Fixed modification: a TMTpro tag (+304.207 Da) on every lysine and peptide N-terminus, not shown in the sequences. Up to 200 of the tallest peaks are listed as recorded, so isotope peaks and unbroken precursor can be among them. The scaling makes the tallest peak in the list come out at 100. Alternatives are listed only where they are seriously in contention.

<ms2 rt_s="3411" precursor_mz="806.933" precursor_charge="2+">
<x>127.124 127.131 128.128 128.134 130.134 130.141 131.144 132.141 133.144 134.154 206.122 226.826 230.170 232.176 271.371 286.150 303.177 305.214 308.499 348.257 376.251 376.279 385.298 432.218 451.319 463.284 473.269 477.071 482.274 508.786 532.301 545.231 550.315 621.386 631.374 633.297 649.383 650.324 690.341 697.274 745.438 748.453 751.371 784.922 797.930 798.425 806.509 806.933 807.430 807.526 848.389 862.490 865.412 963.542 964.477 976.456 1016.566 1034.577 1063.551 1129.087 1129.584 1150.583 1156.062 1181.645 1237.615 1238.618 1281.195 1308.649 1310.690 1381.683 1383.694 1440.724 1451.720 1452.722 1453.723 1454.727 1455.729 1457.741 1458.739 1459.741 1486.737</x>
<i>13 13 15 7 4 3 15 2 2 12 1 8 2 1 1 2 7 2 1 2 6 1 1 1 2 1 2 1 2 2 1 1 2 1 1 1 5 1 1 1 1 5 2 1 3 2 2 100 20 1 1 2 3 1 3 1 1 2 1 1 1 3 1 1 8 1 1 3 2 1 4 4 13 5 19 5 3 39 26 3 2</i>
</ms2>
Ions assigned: 303.177: y2, 432.218: y3, 650.324: y5, 751.371: y6, 865.412: y7, 964.477: y8, 1063.551: y9, 1150.583: y10, 1237.615: y11, 376.251: b1, 463.284: b2, 550.315: b3, 649.383: b4, 748.453: b5, 862.490: b6, 963.542: b7, 1034.577: b8, 1181.645: b9, 1310.690: b10, 286.150: y2-NH3, 633.297: y5-NH3, 848.389: y7-NH3, 532.301: b3-H2O, 631.374: b4-H2O, 1016.566: b8-H2O, 348.257: a1, 621.386: a4, 797.930: p-H2O²⁺, 806.933: p²⁺, 305.214: intact tag, 127.124: tag reporter, 127.131: tag reporter, 128.128: tag reporter, 128.134: tag reporter, 130.134: tag reporter, 130.141: tag reporter, 131.144: tag reporter, 132.141: tag reporter, 133.144: tag reporter, 134.154: tag reporter, 798.425: p-H2O²⁺ 13C, 807.430: p²⁺ 13C, 1238.618: y11 13C
Suggested sequence: ASSVVNTAFEQR
Confidence in the match: near certain, 99%
Elemental formula: C63[13C]7H114N18[15N]2O23
Monoisotopic mass: 1611.8541 Da
Cleavages seen: 10 of 11
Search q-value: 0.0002
Observed mass: 1611.851 Da

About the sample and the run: The peptides result from digestion with trypsin. Measurements were performed with Orbitrap Fusion Lumos as the instrument.